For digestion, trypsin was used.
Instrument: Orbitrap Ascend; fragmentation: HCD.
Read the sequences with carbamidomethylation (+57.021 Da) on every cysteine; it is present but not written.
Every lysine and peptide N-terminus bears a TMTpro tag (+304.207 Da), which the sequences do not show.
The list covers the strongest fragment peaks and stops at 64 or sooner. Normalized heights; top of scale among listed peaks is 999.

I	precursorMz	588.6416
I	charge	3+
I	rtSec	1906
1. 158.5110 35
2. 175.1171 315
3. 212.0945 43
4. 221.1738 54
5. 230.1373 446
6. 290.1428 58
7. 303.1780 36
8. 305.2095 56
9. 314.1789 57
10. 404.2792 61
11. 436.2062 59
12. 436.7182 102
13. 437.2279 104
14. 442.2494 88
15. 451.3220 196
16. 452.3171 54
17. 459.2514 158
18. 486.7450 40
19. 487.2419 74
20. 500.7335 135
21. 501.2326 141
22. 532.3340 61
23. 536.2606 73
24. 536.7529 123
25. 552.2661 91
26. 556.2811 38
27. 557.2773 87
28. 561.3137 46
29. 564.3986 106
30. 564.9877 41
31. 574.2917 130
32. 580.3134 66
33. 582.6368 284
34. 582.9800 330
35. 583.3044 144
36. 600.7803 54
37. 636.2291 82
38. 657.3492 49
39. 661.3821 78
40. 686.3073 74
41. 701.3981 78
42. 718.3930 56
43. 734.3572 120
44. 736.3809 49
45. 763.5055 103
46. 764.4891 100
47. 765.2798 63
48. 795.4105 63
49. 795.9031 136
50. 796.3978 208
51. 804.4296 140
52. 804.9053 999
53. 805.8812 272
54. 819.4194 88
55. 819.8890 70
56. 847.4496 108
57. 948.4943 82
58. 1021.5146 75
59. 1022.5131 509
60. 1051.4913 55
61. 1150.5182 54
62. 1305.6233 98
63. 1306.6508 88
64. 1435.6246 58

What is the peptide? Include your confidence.
VQEGETIEDGARR 99%

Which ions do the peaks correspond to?
y1 175.1171; y4++ 230.1373; y5 574.2917; y8++ 459.2514; y10++ 552.2661; b1 404.2792; b2 532.3340; b3 661.3821; b4 718.3930; b5 847.4496; b6 948.4943; b9 1305.6233; b12++ 795.4105; y4-NH3 442.2494; y5-H2O 556.2811; y5-NH3 557.2773; y6-NH3 686.3073; precursor-H2O+++ 582.6368; precursor-NH3+++ 582.9800; cleaved tag 305.2095

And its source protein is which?
Oxidized purine nucleoside triphosphate hydrolase (NUDT1, P36639, Homo sapiens), residues 39 to 51.